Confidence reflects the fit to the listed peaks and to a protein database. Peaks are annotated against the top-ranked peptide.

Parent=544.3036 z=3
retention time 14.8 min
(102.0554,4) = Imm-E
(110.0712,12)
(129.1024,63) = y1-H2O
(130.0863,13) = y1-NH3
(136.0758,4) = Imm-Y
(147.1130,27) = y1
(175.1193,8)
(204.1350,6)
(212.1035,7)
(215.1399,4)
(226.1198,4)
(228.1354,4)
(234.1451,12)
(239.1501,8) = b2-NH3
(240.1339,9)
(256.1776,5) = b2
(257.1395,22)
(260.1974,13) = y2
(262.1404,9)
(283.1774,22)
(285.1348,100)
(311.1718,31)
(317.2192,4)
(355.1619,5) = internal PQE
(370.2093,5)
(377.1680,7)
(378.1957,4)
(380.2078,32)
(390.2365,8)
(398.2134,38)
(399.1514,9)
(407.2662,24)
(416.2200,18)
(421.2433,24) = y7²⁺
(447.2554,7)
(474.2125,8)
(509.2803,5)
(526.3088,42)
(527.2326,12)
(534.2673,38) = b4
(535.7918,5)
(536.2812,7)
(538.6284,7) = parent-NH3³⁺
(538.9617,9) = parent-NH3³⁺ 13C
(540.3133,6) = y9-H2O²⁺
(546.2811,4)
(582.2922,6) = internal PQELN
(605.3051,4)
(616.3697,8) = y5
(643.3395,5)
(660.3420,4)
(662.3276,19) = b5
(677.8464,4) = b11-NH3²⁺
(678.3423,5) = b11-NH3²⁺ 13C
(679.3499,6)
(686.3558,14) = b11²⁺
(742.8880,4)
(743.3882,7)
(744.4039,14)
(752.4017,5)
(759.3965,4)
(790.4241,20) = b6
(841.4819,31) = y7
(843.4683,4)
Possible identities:
1) VRYDQKPQELNIK: 99%
PTMs: none
Molecular formula: C72H119N21O22
Precursor mass error: +3.1 ppm
Source protein: H(2)/formate:CoB-CoM heterodisulfide,ferredoxin reductase subunit A (hdrA, Q6LWL2)
Order not fixed by the main ion series: V1-R2, Y3-D4, P7-Q8, E9-N11

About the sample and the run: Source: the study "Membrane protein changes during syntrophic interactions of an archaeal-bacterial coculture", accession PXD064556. The study covers Nitratidesulfovibrio vulgaris str. Hildenborough and Methanococcus maripaludis S2. Peptides were generated by digestion with trypsin. Mass spectrometer Orbitrap Exploris 480, fragmentation HCD.